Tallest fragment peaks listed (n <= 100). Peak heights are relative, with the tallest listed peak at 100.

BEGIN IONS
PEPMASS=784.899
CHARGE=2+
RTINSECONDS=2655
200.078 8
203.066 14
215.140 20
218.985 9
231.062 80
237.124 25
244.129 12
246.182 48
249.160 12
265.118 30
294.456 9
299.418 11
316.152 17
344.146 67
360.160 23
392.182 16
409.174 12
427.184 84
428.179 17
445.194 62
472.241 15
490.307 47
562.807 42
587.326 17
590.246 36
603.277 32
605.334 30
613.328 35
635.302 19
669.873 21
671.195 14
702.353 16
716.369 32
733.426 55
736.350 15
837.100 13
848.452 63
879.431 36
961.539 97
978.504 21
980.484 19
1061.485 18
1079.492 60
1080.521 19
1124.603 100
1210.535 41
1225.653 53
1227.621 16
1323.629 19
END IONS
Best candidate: DDLTYLDKDMLVK - confident
Chemical formula: C69H113N15O24S
Theoretical neutral mass: 1567.7804 Da
Cleavages seen: 10 of 12
Order taken from the database: V12-K13
Peak annotations: 246.182 y2, 490.307 y4, 605.334 y5, 733.426 y6, 848.452 y7, 961.539 y8, 1124.603 y9, 562.807 y9++, 1225.653 y10, 613.328 y10++, 669.873 y11++, 231.062 b2, 344.146 b3, 445.194 b4, 1079.492 b9, 1210.535 b10, 1323.629 b11, 587.326 y5-H2O, 427.184 b4-H2O, 590.246 b5-H2O, 1061.485 b9-H2O, 203.066 a2, 316.152 a3, 215.140 int. LT, 237.124 int. TY-CO, 244.129 int. DK, 265.118 int. TY, 360.160 int. DML, 392.182 int. YLD, 472.241 int. LDKD

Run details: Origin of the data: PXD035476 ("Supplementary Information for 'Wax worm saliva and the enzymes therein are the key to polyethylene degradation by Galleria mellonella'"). Sample species: Galleria mellonella. Conditions of this sample: material: saliva; time: larva; medium: beeswax. For digestion, trypsin was used. Instrument = Q Exactive HF.